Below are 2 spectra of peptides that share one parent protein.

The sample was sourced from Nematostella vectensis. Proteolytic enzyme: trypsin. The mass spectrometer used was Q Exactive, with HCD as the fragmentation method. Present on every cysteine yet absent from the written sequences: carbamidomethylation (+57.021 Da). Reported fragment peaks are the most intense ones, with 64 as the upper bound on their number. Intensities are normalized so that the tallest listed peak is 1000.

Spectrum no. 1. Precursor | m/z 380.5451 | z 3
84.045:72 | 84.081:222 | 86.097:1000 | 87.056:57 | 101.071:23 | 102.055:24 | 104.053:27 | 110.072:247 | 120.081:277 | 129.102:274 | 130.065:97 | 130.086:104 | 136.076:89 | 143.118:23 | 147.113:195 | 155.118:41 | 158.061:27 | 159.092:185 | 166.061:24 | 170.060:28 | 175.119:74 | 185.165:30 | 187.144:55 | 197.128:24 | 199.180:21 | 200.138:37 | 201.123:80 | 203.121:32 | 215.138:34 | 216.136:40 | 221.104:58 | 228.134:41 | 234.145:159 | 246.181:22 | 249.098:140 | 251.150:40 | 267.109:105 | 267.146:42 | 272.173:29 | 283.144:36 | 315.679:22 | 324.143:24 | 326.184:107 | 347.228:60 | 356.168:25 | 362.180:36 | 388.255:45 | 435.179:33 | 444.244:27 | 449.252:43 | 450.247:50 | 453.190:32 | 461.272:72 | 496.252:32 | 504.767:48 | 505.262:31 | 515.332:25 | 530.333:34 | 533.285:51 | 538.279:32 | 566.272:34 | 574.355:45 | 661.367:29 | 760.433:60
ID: LEHWLNLSK (almost certain, 99%)
Fragment ions:
84.045 → immonium E-H2O
84.081 → immonium K-NH3
86.097 → immonium L/I
87.056 → immonium N
102.055 → immonium E
110.072 → immonium H
129.102 → y1-H2O
130.086 → y1-NH3
147.113 → y1
159.092 → immonium W
200.138 → internal LN-CO
201.123 → internal LS
215.138 → a2
216.136 → y2-H2O
228.134 → internal LN
234.145 → y2
249.098 → internal EH-H2O
267.109 → internal EH
324.143 → internal HW
347.228 → y3
362.180 → b3-H2O
435.179 → internal EHW-H2O
444.244 → y4-NH3
449.252 → y7++
453.190 → internal EHW
461.272 → y4
504.767 → y8-H2O++
505.262 → y8-NH3++
538.279 → a4
566.272 → b4
574.355 → y5
760.433 → y6

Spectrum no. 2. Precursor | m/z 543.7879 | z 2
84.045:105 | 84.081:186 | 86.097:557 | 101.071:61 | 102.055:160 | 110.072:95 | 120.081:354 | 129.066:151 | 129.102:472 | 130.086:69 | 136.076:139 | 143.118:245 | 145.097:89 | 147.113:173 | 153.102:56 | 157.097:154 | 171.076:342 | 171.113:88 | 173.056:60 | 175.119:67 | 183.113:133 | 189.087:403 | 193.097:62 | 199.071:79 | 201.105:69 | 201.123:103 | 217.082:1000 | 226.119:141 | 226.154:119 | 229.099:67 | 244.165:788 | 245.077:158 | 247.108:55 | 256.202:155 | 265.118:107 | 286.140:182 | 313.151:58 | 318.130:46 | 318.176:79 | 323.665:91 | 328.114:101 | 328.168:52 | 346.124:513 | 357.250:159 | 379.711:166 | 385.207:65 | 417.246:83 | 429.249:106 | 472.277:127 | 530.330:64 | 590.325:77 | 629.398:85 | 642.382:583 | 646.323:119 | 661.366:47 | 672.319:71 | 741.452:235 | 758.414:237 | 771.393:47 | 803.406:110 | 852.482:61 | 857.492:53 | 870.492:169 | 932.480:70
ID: TDEVGIDLPK (almost certain, 99%)
Fragment ions:
84.045 → immonium E-H2O
84.081 → immonium K-NH3
86.097 → immonium L/I
102.055 → immonium E
129.102 → y1-H2O
130.086 → y1-NH3
143.118 → internal GI-CO
147.113 → y1
157.097 → internal VG
171.113 → internal GI
189.087 → a2
199.071 → b2-H2O
217.082 → b2
226.154 → y2-H2O
244.165 → y2
245.077 → internal DE
286.140 → internal EVG
318.130 → a3
328.114 → b3-H2O
346.124 → b3
357.250 → y3
385.207 → internal VGID
472.277 → y4
642.382 → y6
741.452 → y7
852.482 → y8-H2O
870.492 → y8

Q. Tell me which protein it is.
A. phosphoenolpyruvate carboxykinase (GTP) (NEMVEDRAFT_v1g166166, A7S416).

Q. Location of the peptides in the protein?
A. LEHWLNLSK (486-494), TDEVGIDLPK (593-602).

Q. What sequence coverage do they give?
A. A total of 19 of 619 residues (3%).